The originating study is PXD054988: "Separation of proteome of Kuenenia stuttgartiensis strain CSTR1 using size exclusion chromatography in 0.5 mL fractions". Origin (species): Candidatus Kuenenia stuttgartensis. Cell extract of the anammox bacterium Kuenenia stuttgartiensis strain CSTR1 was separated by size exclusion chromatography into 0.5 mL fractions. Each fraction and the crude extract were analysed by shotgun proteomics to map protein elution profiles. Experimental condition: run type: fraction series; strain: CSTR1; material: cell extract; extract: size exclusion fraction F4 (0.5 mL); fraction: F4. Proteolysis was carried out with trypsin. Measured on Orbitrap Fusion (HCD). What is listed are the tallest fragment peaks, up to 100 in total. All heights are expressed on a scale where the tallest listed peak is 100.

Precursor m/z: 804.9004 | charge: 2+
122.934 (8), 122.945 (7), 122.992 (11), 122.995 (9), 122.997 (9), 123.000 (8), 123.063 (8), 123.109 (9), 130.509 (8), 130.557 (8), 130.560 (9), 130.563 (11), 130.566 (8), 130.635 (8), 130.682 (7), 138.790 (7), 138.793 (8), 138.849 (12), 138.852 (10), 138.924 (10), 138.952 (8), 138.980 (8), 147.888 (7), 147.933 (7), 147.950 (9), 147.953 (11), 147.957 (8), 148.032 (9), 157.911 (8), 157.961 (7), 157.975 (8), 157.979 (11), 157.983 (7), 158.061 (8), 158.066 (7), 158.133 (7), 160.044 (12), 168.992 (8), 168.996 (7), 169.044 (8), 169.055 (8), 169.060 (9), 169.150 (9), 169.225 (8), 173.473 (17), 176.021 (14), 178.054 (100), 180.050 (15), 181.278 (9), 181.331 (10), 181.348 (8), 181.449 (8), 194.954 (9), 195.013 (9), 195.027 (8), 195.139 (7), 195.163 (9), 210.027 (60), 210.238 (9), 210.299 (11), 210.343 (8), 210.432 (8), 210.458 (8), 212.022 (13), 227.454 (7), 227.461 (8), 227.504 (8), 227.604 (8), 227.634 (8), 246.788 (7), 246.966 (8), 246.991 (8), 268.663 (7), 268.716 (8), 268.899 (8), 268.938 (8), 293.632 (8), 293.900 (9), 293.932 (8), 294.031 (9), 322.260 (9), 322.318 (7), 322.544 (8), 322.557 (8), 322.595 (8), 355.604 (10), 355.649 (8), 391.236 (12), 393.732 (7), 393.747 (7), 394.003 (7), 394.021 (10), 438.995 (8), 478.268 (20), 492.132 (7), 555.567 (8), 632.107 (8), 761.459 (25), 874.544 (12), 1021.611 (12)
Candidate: DNNDEFLGLISPFK (highly likely)
Error: +1.9 ppm | Backbone bonds with an ion: 5 of 13 | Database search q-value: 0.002 | Cleavage: one end was not made by the enzyme
Peak labels: 761.46 y7+; 478.27 y4+; 874.54 y8+; 391.24 y3+; 1021.61 y9+